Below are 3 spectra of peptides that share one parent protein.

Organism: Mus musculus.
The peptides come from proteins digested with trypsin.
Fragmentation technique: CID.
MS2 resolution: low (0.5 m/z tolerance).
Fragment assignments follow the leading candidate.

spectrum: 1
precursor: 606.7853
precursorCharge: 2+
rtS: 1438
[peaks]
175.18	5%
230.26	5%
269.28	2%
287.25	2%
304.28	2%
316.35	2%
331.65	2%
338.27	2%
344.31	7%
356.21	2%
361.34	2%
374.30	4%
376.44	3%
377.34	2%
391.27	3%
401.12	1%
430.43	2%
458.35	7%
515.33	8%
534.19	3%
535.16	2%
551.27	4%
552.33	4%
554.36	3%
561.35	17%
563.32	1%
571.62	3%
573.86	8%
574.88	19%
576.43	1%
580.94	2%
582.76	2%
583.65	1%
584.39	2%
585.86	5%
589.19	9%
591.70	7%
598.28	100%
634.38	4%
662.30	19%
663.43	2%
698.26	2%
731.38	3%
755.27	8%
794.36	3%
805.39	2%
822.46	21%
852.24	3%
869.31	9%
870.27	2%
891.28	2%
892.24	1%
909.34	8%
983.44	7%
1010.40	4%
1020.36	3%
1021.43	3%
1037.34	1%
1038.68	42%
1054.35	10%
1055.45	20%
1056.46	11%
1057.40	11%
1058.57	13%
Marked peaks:
175.18,y1
391.27,y3
551.27,y4
755.27,y6
869.31,y7
344.31,b1
458.35,b2
515.33,b3
662.30,b4
822.46,b5
909.34,b6
1038.68,b7
374.30,y3-NH3
534.19,y4-NH3
1020.36,b7-H2O
1021.43,b7-NH3
316.35,a1
430.43,a2
634.38,a4
794.36,a5
663.43,b4 M+1
870.27,y7 M+1
Likeliest peptide: (tmt)-NNGFC(cam)SER
Match confidence: 99%

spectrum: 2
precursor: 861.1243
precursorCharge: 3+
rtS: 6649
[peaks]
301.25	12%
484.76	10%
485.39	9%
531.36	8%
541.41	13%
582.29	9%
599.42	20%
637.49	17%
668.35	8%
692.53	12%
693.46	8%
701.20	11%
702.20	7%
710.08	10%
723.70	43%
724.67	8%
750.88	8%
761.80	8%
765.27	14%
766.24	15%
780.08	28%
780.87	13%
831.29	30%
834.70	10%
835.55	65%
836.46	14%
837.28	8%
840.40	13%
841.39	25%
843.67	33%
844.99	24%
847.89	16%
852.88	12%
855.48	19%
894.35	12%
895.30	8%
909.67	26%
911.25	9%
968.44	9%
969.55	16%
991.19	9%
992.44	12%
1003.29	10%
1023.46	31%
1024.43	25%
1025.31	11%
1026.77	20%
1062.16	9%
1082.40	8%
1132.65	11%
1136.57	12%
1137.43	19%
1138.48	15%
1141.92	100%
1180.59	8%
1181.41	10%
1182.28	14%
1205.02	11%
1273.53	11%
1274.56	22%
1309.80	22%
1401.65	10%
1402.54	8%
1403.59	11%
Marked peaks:
531.36,y5
765.27,y7
894.35,y8
1023.46,y9
1136.57,y10
1273.53,y11
637.49,y11²⁺
1401.65,y12
701.20,y12²⁺
750.88,y13²⁺
992.44,y19²⁺
301.25,b1
599.42,b5
840.40,b8
911.25,b9
968.44,b10
1180.59,b12
723.70,b14²⁺
780.08,b15²⁺
668.35,a6
835.55,b16-H2O²⁺ or y15²⁺
895.30,y8 M+1
1024.43,y9 M+1
1402.54,y12 M+1
Likeliest peptide: (tmt)-APGGSPGSAGLVQHLEEYAATLAR
Match confidence: 99%

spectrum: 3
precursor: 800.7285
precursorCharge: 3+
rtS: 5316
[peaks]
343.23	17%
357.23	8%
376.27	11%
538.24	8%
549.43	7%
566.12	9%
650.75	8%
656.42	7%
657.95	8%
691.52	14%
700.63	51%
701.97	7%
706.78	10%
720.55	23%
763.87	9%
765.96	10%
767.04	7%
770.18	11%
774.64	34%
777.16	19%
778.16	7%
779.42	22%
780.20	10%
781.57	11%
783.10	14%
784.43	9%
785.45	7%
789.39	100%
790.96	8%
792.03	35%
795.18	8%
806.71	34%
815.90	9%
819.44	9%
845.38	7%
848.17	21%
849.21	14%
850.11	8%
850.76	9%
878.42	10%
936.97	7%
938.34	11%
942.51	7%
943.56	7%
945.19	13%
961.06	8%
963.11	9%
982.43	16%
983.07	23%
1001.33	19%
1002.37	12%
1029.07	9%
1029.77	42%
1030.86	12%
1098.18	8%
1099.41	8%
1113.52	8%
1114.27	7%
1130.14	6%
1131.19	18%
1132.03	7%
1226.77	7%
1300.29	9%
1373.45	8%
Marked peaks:
538.24,y4
848.17,y6
650.75,y10²⁺
700.63,y11²⁺
806.71,y13²⁺
945.19,y15²⁺
1029.77,y17²⁺
343.23,b1
789.39,b5
1001.33,b7
720.55,b11²⁺
777.16,b12²⁺
850.76,b13²⁺
1113.52,b17²⁺
656.42,b4-H2O
849.21,y6 M+1
1002.37,b7 M+1
Likeliest peptide: (tmt)-IPAYDPDVSDHLFYSFER
Match confidence: 99%

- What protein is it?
  Cadherin EGF LAG seven-pass G-type receptor 3 (Celsr3, Q91ZI0).